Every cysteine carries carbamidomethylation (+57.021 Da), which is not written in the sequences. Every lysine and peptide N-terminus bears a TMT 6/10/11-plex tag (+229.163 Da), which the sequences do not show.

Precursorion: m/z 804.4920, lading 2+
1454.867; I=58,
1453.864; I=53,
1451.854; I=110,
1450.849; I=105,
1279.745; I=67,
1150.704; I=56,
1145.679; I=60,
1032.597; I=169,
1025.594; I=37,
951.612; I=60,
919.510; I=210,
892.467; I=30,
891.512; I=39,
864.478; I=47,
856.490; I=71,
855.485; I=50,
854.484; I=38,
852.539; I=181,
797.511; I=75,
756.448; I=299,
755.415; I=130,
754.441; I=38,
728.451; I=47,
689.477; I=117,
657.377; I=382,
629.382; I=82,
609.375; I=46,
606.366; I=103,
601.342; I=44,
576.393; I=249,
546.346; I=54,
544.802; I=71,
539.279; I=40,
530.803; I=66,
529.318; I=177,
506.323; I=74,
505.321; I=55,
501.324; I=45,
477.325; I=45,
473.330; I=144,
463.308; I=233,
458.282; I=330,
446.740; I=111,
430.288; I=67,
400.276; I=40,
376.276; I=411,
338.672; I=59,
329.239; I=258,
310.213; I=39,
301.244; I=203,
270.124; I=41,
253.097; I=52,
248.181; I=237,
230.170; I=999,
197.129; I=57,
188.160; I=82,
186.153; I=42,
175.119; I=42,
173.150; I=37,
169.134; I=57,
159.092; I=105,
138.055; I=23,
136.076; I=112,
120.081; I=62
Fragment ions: y(1) 376.276, y(2) 463.308, y(3) 576.393, y(4) 689.477, y(5) 852.539, y(6) 951.612, y(8) 1150.704, y(9) 1279.745, b(1) 329.239, b(2) 458.282, b(3) 529.318, b(4) 657.377, b(5) 756.448, b(6) 919.510, b(7) 1032.597, b(8) 1145.679, a(1) 301.244, a(2) 430.288, a(3) 501.324, a(4) 629.382, a(5) 728.451, a(6) 891.512, imm(Y) 136.076, intact tag 230.170
Match: VEAQVYILSK
Confidence in the match: near certain, 99%
Modified residues: only the fixed ones
Elemental formula: C69[13C]8H128N14[15N]2O20
Matched intensity: 64%
Bonds covered: 9 of 9
Source protein: Elongation factor Tu, mitochondrial (TUFM, P49411)
Location: 355-364
Residues whose order the peaks leave open: none

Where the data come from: Organism(s): Homo sapiens. The protease here was trypsin. The peptide ions were fragmented by HCD; the mass spectrometer was Q Exactive.